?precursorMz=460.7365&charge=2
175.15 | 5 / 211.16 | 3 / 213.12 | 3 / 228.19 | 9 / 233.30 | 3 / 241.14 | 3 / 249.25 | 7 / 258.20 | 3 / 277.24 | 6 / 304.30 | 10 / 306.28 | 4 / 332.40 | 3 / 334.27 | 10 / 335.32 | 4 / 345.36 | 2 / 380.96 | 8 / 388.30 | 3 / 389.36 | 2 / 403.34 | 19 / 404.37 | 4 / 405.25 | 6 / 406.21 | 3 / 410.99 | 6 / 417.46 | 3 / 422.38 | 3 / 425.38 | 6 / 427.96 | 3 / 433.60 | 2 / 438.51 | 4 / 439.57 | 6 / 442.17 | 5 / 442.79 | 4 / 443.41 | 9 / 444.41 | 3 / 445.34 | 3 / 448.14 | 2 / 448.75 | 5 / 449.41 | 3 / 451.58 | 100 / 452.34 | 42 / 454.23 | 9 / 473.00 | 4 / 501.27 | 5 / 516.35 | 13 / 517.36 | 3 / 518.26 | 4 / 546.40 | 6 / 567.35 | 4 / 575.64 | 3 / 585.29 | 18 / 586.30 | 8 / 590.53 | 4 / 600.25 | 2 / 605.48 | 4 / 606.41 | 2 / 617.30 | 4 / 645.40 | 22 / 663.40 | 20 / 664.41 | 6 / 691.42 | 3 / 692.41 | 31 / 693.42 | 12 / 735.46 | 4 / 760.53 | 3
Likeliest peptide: C(cam)PFLVER - 99%
Chemical formula: C41H65N11O11S; Calculated monoisotopic mass: 919.4586 Da; Bond coverage: 6 of 6; Neutral mass: 919.458 Da
Fragment matches: 451.58 is prec-H2O(2+), 645.40 is y5-H2O, 663.40 is y5, 403.34 is y3, 516.35 is y4, 304.30 is y2, 380.96 is y6(2+), 664.41 is y5 13C, 405.25 is b3, 175.15 is y1, 404.37 is y3 13C, 617.30 is b5, 518.26 is b4, 517.36 is y4 13C, 258.20 is b2, 760.53 is y6

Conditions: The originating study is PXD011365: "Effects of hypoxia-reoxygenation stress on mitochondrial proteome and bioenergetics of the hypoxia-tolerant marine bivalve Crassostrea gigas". Species of origin: Magallana gigas. Sample conditions: material: gill mitochondria; extract: phosphoprotein-enriched mitochondrial proteins. Proteolysis: trypsin. Fragments were measured at unit resolution, so match them within 0.5 m/z.